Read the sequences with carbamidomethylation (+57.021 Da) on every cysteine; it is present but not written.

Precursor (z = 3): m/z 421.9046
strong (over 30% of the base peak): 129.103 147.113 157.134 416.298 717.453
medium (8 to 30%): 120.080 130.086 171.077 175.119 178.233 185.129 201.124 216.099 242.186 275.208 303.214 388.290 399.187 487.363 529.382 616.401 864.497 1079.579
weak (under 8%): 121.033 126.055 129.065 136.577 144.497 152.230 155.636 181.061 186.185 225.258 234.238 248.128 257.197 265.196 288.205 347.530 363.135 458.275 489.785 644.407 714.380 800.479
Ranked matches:
1. ALTNM(+15.99)TEVLKK: very strong, 99%
Mods: oxidation on M5
Chemical formula: C54H98N14O18S
Calculated monoisotopic mass: 1262.6904 Da
Marked peaks:
129.103 y1-H2O
130.086 y1-NH3
147.113 y1
157.134 a2
185.129 b2
216.099 internal-TN
242.186 internal-LK
257.197 y2-H2O
275.208 y2
363.135 internal-TNM(+15.99)
388.290 y3
487.363 y4
616.401 y5
717.453 y6
864.497 y7
1079.579 y9

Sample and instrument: Species listed for the study: Spodoptera frugiperda and Trichoplusia ni. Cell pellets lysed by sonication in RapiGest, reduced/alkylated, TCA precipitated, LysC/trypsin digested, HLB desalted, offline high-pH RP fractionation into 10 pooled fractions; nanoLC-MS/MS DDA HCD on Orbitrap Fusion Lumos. Peptides were generated by digestion with trypsin. The software merged each recognised isotope cluster into one peak at charge 1.